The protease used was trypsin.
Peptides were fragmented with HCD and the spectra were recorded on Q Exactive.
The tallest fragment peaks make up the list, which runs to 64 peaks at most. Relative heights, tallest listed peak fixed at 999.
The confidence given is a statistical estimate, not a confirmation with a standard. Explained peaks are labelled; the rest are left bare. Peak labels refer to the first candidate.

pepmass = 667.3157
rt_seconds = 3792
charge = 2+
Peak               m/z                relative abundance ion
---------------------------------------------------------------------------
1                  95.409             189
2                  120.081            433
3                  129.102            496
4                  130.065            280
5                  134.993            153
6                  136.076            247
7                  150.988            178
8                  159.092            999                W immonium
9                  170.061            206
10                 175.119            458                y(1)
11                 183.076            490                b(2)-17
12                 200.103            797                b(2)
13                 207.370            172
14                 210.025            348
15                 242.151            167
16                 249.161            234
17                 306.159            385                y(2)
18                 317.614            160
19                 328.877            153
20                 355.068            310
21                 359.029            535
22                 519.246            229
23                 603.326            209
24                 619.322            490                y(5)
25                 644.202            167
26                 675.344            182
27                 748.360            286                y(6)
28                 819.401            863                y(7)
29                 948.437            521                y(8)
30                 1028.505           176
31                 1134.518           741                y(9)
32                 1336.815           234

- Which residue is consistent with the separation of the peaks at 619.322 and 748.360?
  The separation is 129.038, consistent with glutamate (E) at residue mass 129.043.

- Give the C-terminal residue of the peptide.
  Arginine [R].

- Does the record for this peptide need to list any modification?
  Nope.

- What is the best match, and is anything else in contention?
  AQWEAELAEMR (high, 99%)

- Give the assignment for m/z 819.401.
  m/z 819.401 is assigned as y(7), that is, the last 7 residues (AELAEMR), charge 1+.

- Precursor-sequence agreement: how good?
  The calculated value is m/z 667.3139, and the resulting error is +2.7 ppm.

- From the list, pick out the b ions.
  b2.